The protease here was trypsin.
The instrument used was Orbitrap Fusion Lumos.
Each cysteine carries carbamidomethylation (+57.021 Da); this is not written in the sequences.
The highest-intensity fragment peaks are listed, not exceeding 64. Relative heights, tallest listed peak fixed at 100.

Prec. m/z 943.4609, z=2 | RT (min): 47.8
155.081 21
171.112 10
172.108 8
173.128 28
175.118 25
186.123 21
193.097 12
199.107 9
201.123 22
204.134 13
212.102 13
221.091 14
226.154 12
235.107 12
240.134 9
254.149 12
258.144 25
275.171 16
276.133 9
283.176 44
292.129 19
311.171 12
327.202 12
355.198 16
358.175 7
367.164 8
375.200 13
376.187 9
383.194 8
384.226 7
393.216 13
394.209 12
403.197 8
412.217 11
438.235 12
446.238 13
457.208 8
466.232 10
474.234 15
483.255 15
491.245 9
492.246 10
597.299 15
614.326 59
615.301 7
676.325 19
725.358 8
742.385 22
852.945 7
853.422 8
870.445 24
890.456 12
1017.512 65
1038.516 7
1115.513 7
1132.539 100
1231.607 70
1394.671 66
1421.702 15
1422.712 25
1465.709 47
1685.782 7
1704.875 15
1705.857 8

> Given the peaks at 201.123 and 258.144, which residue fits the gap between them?
Observed difference: 57.021. Matching residue: glycine (G). Residue mass: 57.021.

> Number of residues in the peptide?
17 residues in total.

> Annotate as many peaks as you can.
175.118: y(1) +R | 375.200: y(3) +AE | 446.238: y(4) +A | 614.326: y(6) +PA | 742.385: y(7) +Q | 870.445: y(8) +Q | 1017.512: y(9) +F | 1132.539: y(10) +N(deam) | 1231.607: y(11) +V | 1394.671: y(12) +Y | 1465.709: y(13) +A | 1685.782: y(15) +GY | 201.123: b(2) +SL | 258.144: b(3) +G | 492.246: b(5) +YA | 358.175: y(3)-17 | 597.299: y(6)-17 | 725.358: y(7)-17 | 853.422: y(8)-17 | 1115.513: y(10)-17 | 240.134: b(3)-18 | 403.197: b(4)-18 | 474.234: b(5)-18 | 173.128: a(2) | 171.112: int(LG) | 193.097: int(GY-28) | 221.091: int(GY) | 235.107: int(YA) | 276.133: int(FQ) | 292.129: int(GYA) | 311.171: int(PAAA)

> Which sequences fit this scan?
SLGYAYVN(deam)FQQPAAAER
Probability: 99%

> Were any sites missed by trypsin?
Zero missed sites.

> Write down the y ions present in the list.
y1, y3, y4, y6, y7, y8, y9, y10, y11, y12, y13 and y15.